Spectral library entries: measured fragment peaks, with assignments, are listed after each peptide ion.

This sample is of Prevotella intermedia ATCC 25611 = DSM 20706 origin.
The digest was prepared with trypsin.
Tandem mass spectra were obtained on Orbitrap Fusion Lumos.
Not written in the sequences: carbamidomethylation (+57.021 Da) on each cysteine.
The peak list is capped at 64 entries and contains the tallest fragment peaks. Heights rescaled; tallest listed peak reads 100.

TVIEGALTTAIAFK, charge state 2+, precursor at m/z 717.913
110.07   7%
120.08   18% imm F
129.10   22% y1-18
130.09   6% y1-17
136.08   100%
147.11   14% y1
148.08   4%
173.13   59% a2
175.12   5%
183.15   8%
185.16   4%
186.12   7%
193.10   8%
201.12   54% b2
204.13   32%
212.10   13%
215.14   14%
221.09   18%
230.08   5%
233.09   7%
243.13   13%
261.09   6%
263.10   5%
294.18   7% y2
300.16   7% int IEG
311.17   7%
314.21   7% b3
317.22   28%
336.12   12%
365.22   12% y3
371.19   5% int IEGA
394.14   4%
405.14   10%
408.16   7%
410.17   4%
428.25   8%
433.14   7%
446.26   16%
454.23   5%
478.30   6% y4
523.19   8%
549.34   5% y5
552.21   11%
577.30   15%
580.21   4%
626.31   4%
650.39   7% y6
695.23   4%
724.37   20%
751.44   15% y7
839.40   27%
864.52   11% y8
935.56   4% y9
963.43   4%
986.46   13%
992.58   28% y10
1023.51   4%
1100.51   8%
1103.61   4% y11-18
1121.62   22% y11
1215.54   8%
1234.70   14% y12
1255.54   4%
1272.56   15%
Posterior probability: 99%

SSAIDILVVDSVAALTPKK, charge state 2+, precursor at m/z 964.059
129.10   16% y1-18
157.06   10% b2-18
157.13   8% int AI-28
183.08   7%
185.13   7% int AI
201.12   7% int ID-28
226.15   29% int PK
228.10   69% b3-18
229.12   19% int ID
246.11   50% b3
275.21   12% y2
300.16   31% int AID
314.17   10% int VVD
327.20   7% int TPK
331.20   16% a4
341.18   10% b4-18
342.20   26% int IDI
343.12   9%
359.19   26% b4
361.14   11%
369.18   11%
372.26   65% y3
385.17   7%
387.19   10% int SAID
413.24   10% int AIDI
427.26   10% int LVVD
428.21   8%
438.20   10%
441.27   13% int DILV
444.21   8%
456.21   53% b5-18
472.28   7%
473.31   49% y4
474.22   76% b5
482.26   14%
500.27   9%
541.30   7%
542.28   10%
543.28   7%
551.28   10%
557.29   7%
559.31   13% a6
569.29   32% b6-18
586.39   13% y5
587.30   43% b6
595.35   7%
642.35   7%
656.36   8%
657.43   16% y6
682.38   10% b7-18
686.37   10%
700.39   18% b7
728.47   20% y7
755.43   8%
799.46   10% b8
827.53   8% y8
914.57   32% y9
1029.59   54% y10
1110.65   9% y11-18
1128.66   95% y11
1227.73   100% y12
1340.81   73% y13
1453.90   16% y14
1568.92   33% y15
Posterior probability: 99%

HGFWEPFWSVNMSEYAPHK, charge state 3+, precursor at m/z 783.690
110.07   15% imm H
120.08   7% imm F
129.10   6% y1-18
130.06   47%
136.08   10% imm Y
147.11   7% y1
159.09   78% imm W
159.11   9% int SV-28
166.06   7%
170.09   5%
187.09   6%
187.11   5% int SV
195.09   14% b2
207.12   7% int PH-28
214.12   5% int VN
217.13   7% int PF-28
235.12   34% int PH
245.13   8% int PF
246.09   4% int NM
253.13   7%
256.11   4%
266.16   9% y2-18
284.17   18% y2
294.16   4%
301.15   6% int SVN
324.15   8% b3-18
329.14   4% b5^2
342.16   15% b3
363.21   15% y3-18
377.67   7% b6^2
381.22   82% y3
431.21   6% int PFW
452.26   16% y4
500.24   6%
520.22   4%
528.23   12% b4
544.24   3% b8^2
615.32   16% y5
629.28   7% a5
639.27   6% b5-18
657.28   100% b5
726.36   3% y6-18
744.37   12% y6
754.33   6% b6
760.33   4%
831.40   42% y7
873.40   10% a7
883.39   5% b7-18
901.40   65% b7
962.44   16% y8
1027.44   20%
1045.45   7%
1059.47   11%
1076.48   36% y9
1087.47   15% b8
1156.50   19% b9-18
1174.51   14% b9
1175.53   14%
1245.56   8% y11-17
1255.56   4% b10-18
1262.58   16% y11
1273.57   4% b10
1387.62   6% b11
1448.66   4% y12
Posterior probability: 99%

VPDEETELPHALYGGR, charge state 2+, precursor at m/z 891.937
102.55   5%
103.48   5%
107.87   5%
108.03   5%
108.14   4%
108.82   5%
112.24   5%
112.76   5%
120.34   6%
120.65   6%
129.10   29%
147.11   10%
158.29   7%
171.51   7%
175.12   21% y1
178.24   22%
189.39   7%
197.13   10% b2
204.13   9%
207.31   7%
209.34   7%
213.09   15%
235.12   9%
243.49   8%
244.16   9%
256.13   21%
268.17   9%
276.66   7%
323.76   9%
342.13   22% int PDE
361.55   9%
406.18   8%
406.21   9%
419.22   9%
452.23   11% y4
471.17   15% int PDEE
472.30   9%
516.24   10%
565.31   17% y5
633.32   9%
641.78   10%
800.33   14% b7
814.36   11%
842.40   17% y15^2
842.91   15%
843.93   9%
847.47   10%
870.46   100% y8
983.55   28% y9
1086.57   11%
1113.60   15%
1184.64   11%
1212.46   11%
1213.64   29% y11
1471.72   13% y13
1586.74   12% y14
Posterior probability: 99%